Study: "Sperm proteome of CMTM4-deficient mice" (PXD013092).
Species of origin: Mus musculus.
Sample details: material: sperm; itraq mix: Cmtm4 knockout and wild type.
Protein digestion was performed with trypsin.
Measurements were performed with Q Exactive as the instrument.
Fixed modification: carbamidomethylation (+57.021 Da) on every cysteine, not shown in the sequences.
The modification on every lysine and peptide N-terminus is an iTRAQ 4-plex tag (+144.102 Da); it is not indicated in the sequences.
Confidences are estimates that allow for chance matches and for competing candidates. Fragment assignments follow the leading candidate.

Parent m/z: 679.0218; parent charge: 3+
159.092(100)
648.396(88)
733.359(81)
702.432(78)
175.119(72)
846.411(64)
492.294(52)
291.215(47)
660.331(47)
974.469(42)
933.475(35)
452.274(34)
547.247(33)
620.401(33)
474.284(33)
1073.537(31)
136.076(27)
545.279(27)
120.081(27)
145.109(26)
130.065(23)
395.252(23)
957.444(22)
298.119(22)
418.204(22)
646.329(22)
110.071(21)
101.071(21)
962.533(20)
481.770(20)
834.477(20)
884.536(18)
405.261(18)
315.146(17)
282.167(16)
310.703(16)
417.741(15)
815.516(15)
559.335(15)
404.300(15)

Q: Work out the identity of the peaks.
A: {"175.119": "y1 +R", "418.204": "y3 +QD", "547.247": "y4 +E", "660.331": "y5 +I", "846.411": "y6 +W", "974.469": "y7 +Q", "1073.537": "y8 +V", "282.167": "b1 +H", "395.252": "b2 +L", "452.274": "b3 +G", "648.396": "b5 +PV", "834.477": "b6 +W", "417.741": "b6 2+", "962.533": "b7 +Q", "481.770": "b7 2+", "957.444": "y7-NH3", "620.401": "a5", "315.146": "int. WQ", "101.071": "immonium Q", "110.071": "immonium H", "159.092": "immonium W", "145.109": "whole tag"}

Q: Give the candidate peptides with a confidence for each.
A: HLGPVWQVQWIEQDR
Match confidence: 99%
Alternatives: n/a

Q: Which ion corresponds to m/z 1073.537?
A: The ion y8 gives the peak at m/z 1073.537; it corresponds to the last 8 residues (VQWIEQDR), charge 1+.

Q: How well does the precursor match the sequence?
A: -6.0 ppm, based on a calculated m/z of 679.0259.

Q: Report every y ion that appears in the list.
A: y1, y3, y4, y5, y6, y7 and y8.

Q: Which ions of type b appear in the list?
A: b1, b2, b3, b5, b6 and b7.